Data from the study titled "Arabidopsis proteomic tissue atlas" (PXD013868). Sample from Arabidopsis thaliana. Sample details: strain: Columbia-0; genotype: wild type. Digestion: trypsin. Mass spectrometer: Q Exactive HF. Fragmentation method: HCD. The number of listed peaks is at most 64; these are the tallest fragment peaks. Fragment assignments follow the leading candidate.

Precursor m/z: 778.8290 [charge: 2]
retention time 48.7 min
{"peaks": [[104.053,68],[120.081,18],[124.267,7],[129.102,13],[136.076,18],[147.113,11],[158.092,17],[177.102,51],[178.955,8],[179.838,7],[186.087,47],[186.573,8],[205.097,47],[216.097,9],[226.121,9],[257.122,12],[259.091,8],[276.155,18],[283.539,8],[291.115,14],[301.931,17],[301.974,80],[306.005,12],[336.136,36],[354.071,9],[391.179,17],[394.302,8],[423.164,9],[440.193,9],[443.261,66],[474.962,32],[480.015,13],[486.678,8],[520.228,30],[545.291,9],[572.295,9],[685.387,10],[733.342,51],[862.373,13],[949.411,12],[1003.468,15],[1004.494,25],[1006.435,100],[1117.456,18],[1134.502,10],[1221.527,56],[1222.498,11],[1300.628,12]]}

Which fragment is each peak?
147.11,y1 +K
276.16,y2 +E
391.18,y3 +D
520.23,y4 +E
733.34,y7 +GGV
862.37,y8 +E
949.41,y9 +S
1006.44,y10 +G
1134.50,y11 +Q
1221.53,y12 +S
205.10,b2 +GF
336.14,b3 +M
423.16,b4 +S
129.10,y1-H2O
1117.46,y11-NH3
177.10,a2
158.09,internal-QG-CO
186.09,internal-QG
216.10,internal-SQ
104.05,imm. M
120.08,imm. F

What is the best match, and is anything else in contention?
GFMSQGSEGGVEDEK
Match probability: 0.99